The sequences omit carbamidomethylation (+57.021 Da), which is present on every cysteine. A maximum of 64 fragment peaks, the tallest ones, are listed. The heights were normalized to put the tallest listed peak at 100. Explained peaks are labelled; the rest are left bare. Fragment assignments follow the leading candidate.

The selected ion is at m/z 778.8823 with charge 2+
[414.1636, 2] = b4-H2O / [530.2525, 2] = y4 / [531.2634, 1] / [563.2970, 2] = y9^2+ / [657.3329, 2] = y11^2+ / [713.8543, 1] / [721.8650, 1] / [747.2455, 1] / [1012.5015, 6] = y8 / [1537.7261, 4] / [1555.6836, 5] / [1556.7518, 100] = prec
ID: DQSTLPQEKPEER
Confidence: 90%
Molecular formula: C64H105N19O26
Calculated monoisotopic mass: 1555.7478 Da
Intensity explained: 89%
Cleavages seen: 4 of 12
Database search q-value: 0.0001
Organism: Saccharomyces cerevisiae

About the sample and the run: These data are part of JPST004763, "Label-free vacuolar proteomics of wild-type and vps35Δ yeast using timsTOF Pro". Derived from Saccharomyces cerevisiae. Sample conditions: strain: BY4741; material: isolated vacuoles; genotype: vps35 deletion; time: stationary phase. Digest: trypsin. Which instrument? timsTOF Pro.